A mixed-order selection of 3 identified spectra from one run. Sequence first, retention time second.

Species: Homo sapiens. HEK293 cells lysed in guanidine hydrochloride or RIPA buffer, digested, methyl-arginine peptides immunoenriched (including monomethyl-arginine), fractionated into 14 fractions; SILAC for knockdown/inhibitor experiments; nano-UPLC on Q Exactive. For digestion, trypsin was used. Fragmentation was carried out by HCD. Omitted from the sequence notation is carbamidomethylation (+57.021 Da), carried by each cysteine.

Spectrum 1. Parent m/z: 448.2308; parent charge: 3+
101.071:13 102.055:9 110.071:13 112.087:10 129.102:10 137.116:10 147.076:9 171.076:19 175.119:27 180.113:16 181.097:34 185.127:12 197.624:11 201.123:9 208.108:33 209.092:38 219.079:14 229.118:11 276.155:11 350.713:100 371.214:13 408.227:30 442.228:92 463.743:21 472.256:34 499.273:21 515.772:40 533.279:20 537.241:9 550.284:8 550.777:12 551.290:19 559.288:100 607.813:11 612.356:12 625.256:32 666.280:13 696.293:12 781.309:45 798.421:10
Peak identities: 175.12 (y1), 350.71 (y6^2), 408.23 (y7^2), 472.26 (y8^2), 515.77 (y9^2), 559.29 (y10^2), 607.81 (y11^2), 371.21 (y3-NH3), 499.27 (y4-NH3), 612.36 (y5-NH3), 798.42 (y7-NH3), 463.74 (y8-NH3^2), 550.28 (y10-H2O^2), 550.78 (y10-NH3^2), 208.11 (b2-H2O), 209.09 (b2-NH3), 625.26 (b6-H2O), 696.29 (b7-H2O), 101.07 (a1), 442.23 (p-H2O^3), 185.13 (int. AL), 112.09 (imm R-NH3)
First choice: QPSSQDALQGRR (near certain)
Retention time: 10.6 min

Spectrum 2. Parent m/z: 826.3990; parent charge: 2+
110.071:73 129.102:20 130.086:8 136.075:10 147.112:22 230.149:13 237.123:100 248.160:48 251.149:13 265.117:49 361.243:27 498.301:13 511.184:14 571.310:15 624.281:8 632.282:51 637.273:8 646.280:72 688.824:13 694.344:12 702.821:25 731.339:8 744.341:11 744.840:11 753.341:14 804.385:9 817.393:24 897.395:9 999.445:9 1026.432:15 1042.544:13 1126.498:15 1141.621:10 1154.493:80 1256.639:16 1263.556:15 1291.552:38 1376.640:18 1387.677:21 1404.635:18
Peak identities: 147.11 (y1), 248.16 (y2), 361.24 (y3), 498.30 (y4), 1042.54 (y8), 1141.62 (y9), 571.31 (y9^2), 1256.64 (y10), 1387.68 (y11), 694.34 (y11^2), 265.12 (b2), 511.18 (b4), 897.40 (b7), 1026.43 (b8), 1154.49 (b9), 1291.55 (b10), 646.28 (b10^2), 1404.64 (b11), 702.82 (b11^2), 753.34 (b12^2), 129.10 (y1-H2O), 130.09 (y1-NH3), 230.15 (y2-H2O), 637.27 (b10-H2O^2), 744.34 (b12-H2O^2), 237.12 (a2), 1126.50 (a9), 1263.56 (a10), 1376.64 (a11), 817.39 (p-H2O^2), 251.15 (int. HL), 110.07 (imm H), 136.08 (imm Y), 744.84 (b12-H2O^2 iso1)
First choice: TYMDVMREQHLTK (near certain)
Retention time: 35.7 min

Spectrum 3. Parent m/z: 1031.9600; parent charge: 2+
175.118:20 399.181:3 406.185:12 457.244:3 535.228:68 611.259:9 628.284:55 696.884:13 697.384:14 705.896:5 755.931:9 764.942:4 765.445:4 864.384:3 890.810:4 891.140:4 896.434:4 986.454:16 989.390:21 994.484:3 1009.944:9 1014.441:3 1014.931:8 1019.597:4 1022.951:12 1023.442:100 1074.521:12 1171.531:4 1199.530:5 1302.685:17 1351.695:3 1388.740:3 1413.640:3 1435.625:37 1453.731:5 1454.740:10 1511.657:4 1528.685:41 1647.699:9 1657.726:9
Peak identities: 175.12 (y1), 406.19 (y3), 535.23 (y4), 864.38 (y7), 1074.52 (y9), 1435.63 (y12), 1647.70 (y14), 628.28 (b5), 989.39 (b8), 1199.53 (b10), 1528.69 (b13), 1657.73 (b14), 1171.53 (y10-NH3), 399.18 (b3-NH3), 611.26 (b5-NH3), 1511.66 (b13-NH3), 1022.95 (p-H2O^2), 1023.44 (p-NH3^2)
First choice: RMQPDCSNPLTLDECAR (near certain)
Retention time: 36.9 min